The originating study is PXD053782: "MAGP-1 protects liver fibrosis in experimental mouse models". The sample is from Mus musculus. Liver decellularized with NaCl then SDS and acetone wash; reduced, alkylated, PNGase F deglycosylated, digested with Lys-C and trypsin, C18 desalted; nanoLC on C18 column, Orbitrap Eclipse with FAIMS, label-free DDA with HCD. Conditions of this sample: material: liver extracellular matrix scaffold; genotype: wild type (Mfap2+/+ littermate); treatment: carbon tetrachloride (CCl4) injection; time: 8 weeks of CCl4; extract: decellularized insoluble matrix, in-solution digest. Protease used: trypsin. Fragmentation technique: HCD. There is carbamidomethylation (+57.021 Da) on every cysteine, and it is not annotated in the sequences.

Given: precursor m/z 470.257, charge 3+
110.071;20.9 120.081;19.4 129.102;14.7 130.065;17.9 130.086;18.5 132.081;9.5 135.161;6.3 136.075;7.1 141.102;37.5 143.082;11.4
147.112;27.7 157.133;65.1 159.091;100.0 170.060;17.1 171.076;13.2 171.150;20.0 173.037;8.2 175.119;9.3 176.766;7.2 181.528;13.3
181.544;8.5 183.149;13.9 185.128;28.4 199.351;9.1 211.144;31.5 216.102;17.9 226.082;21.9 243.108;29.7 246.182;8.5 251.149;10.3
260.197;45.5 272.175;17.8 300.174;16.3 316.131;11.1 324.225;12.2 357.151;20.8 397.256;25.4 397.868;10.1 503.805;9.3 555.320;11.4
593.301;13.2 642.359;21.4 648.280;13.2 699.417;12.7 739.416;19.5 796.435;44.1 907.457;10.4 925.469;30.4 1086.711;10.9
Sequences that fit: {"LALWEGPSSAHLK": "99%"}
Modifications: none; Formula: C65H101N17O18; Explained intensity: 53%; From protein: FERM, ARHGEF and pleckstrin domain-containing protein 2 (Farp2, Q91VS8); Taxon: Mus musculus
Annotation:
147.112 y1
260.197 y2
397.256 y3
555.320 y5
642.359 y6
739.416 y7
796.435 y8
925.469 y9
185.128 b2
129.102 y1-H2O
130.086 y1-NH3
907.457 y9-H2O
157.133 a2
251.149 HL internal
316.131 WE internal
593.301 PSSAHL internal
110.071 imm. H
159.091 imm. W